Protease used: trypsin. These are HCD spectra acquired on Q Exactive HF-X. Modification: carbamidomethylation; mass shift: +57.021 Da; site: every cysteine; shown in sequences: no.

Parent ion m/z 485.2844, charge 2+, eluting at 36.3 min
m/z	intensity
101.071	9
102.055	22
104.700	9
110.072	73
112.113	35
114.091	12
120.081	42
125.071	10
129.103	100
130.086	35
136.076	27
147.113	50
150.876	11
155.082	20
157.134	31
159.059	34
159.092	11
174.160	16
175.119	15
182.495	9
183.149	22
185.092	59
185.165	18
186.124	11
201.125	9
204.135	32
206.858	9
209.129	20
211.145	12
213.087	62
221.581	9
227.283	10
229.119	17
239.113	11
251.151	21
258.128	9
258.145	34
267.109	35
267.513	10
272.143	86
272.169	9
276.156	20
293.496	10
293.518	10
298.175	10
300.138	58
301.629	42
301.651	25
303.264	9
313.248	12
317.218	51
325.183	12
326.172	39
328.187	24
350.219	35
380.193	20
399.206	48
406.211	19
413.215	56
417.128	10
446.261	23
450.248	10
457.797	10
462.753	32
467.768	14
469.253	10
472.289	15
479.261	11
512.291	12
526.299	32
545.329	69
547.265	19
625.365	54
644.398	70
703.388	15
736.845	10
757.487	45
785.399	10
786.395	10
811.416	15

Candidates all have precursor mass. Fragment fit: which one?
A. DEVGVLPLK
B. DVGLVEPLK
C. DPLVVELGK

C, which is DPLVVELGK.

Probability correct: 99%
Matched peaks: {"147.113": "y1", "204.135": "y2", "317.218": "y3", "446.261": "y4", "545.329": "y5", "644.398": "y6", "757.487": "y7", "213.087": "b2", "326.172": "b3", "129.103": "y1-H2O", "130.086": "y1-NH3", "186.124": "y2-H2O", "185.092": "a2", "298.175": "a3", "328.187": "VVE internal", "102.055": "E immonium"}